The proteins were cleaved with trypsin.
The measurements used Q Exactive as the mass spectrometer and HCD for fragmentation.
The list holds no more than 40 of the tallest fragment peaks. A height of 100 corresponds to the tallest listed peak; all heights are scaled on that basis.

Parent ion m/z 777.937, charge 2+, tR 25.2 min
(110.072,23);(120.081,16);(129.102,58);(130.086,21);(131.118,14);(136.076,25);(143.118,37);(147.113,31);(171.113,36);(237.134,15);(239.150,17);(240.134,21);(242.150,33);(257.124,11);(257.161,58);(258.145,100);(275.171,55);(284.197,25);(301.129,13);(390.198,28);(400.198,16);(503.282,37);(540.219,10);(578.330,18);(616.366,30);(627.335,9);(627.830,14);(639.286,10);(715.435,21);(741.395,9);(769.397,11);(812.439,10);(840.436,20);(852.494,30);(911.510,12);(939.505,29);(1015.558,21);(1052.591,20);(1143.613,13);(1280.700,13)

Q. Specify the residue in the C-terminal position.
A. K, lysine.

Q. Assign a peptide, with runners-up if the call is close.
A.
* GLLQQYHVILDQK (confident)

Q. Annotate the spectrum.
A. y2-NH3 at 258.145, y1-H2O at 129.102, y2-H2O at 257.161, y2 at 275.171, a2 at 143.118, y4 at 503.282, b2 at 171.113, internal LQ at 242.150, y1 at 147.113, y7 at 852.494, y5 at 616.366, b8 at 939.505, y3 at 390.198, b3 at 284.197, imm. Y at 136.076, imm. H at 110.072, y1-NH3 at 130.086, y8 at 1015.558, y6 at 715.435, b7 at 840.436, b9 at 1052.591, internal YHV at 400.198, internal HV at 237.134, y10-NH3²⁺ at 627.830, b11 at 1280.700, y9 at 1143.613, internal YH at 301.129, a8 at 911.510, internal QQ at 257.124, a7 at 812.439, y10-H2O²⁺ at 627.335